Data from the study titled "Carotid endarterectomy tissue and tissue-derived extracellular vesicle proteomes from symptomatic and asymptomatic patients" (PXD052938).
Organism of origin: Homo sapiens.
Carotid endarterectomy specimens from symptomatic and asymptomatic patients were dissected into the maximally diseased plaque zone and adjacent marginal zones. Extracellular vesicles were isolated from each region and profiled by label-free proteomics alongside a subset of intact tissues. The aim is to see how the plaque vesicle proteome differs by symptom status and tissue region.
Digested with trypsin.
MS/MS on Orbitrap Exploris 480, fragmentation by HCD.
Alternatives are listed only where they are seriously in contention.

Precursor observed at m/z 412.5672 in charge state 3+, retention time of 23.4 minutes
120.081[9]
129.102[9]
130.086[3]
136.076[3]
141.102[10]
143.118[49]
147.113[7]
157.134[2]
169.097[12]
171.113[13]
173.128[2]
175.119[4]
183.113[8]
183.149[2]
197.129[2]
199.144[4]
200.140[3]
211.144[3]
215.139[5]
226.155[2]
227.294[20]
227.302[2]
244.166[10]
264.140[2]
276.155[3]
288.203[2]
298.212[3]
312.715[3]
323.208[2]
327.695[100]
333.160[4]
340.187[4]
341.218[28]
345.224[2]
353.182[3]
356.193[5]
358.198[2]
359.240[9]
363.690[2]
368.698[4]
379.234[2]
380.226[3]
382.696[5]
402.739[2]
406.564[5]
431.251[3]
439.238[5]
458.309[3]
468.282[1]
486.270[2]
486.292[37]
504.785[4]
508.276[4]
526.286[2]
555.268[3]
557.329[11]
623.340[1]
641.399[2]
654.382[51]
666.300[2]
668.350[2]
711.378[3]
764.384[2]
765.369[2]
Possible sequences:
* QVFGHNVIPPK (confident, 99%)
Modifications: none; Precursor mass error: -2.0 ppm; Share of listed intensity explained: 23%; Bonds covered: 6 of 10; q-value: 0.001; Neutral mass: 1234.680 Da; Residues the ladder does not order: Q1-V2, H5-I8
Labelled peaks: 147.113 (y1) | 244.166 (y2) | 341.218 (y3) | 171.113 (y3++) | 402.739 (y7++) | 431.251 (y8++) | 504.785 (y9++) | 129.102 (y1-H2O) | 130.086 (y1-NH3) | 226.155 (y2-H2O) | 323.208 (y3-H2O) | 666.300 (b6-NH3) | 333.160 (b6-H2O++) | 764.384 (b7-H2O) | 765.369 (b7-NH3) | 382.696 (b7-H2O++) | 439.238 (b8-H2O++) | 200.140 (a2) | 406.564 (parent-H2O+++) | 120.081 (F immonium)